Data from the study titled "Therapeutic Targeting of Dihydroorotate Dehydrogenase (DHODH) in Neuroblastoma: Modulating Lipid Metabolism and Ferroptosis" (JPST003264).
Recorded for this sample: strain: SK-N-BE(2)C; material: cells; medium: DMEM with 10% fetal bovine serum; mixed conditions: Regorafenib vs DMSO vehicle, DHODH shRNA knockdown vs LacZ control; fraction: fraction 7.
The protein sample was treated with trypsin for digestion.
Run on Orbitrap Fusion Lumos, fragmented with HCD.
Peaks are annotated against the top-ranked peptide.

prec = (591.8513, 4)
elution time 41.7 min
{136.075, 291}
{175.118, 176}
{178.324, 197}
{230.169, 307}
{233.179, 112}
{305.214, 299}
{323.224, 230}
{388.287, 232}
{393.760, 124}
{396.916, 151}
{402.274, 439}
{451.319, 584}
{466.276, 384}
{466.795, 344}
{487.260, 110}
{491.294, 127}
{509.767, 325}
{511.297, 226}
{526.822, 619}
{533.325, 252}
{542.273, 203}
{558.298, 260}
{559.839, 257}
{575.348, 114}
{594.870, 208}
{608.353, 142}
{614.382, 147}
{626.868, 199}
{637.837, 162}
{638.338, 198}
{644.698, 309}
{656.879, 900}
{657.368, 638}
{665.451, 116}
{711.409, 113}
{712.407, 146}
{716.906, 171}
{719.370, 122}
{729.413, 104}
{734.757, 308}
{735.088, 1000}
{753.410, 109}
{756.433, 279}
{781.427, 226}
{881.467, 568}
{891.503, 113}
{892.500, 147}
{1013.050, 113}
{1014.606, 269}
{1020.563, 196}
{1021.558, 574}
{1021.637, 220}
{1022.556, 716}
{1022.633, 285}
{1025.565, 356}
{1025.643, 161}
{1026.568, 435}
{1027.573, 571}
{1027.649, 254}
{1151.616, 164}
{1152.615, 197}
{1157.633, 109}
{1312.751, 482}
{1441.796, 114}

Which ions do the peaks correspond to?
y9++ 656.879
b3++ 526.822
y1 451.319
y9 1312.751
y4++ 402.274
y5++ 466.795
tag ion 305.214
b8++ 781.427
b7++ 716.906
y8++ 608.353
b1 491.294
y4-NH3++ 393.760
y10 1441.796
b4++ 575.348

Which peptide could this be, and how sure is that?
#1 [TMTpro]-WK[TMTpro]EPPGEEPVRK[TMTpro] (almost certain)

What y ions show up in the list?
y1, y4, y5, y8, y9 and y10.

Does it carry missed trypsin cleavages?
Yes, 2: after K2 and R11.